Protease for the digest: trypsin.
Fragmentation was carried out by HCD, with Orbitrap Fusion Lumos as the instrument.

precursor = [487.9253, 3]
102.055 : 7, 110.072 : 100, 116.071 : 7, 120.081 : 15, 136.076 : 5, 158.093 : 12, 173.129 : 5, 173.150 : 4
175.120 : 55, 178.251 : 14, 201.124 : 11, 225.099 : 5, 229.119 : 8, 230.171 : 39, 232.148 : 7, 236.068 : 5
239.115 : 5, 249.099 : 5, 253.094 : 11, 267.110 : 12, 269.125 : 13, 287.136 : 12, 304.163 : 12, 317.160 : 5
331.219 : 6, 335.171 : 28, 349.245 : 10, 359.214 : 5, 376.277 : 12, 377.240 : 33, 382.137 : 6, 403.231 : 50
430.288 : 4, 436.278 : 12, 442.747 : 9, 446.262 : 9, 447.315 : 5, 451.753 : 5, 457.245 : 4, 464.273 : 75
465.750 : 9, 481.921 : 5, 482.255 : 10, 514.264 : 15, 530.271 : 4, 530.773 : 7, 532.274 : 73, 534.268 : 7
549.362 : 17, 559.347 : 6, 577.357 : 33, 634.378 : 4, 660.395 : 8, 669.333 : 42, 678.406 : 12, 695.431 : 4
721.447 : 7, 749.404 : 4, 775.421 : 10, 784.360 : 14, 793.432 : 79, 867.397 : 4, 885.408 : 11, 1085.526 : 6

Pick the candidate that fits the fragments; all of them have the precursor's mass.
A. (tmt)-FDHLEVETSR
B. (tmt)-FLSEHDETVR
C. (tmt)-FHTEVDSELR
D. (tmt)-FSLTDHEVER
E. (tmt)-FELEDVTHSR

Answer: D
b and y ions that find a matching peak: 3 for A, 5 for B, 3 for C, 16 for D and 3 for E.

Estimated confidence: 0.99
Ion assignments:
Imm-H	110.072
b5+	793.432
b2+	464.273
y4+	532.274
y1+	175.120
y3+	403.231
y5+	669.333
intact tag	230.171
b1+	377.240
b3+	577.357
y5++	335.171
a3+	549.362
y4-H2O+	514.264
Imm-F	120.081
y6+	784.360
y2+	304.163
y2-NH3+	287.136
a2+	436.278
y1-NH3+	158.093
int HE	267.110
b4+	678.406
y7+	885.408
int SL	201.124
int DH	253.094
a1+	349.245
b5-H2O+	775.421
b2-H2O+	446.262
b6++	465.750
b4-H2O+	660.395
int EV	229.119
Imm-E	102.055
y9+	1085.526
int DHE	382.137
b3-H2O+	559.347
int SL-CO	173.129
p-H2O+++	481.921
int HE-H2O	249.099
int HE-CO	239.115
int DH-CO	225.099
b7++	530.271
y7-H2O+	867.397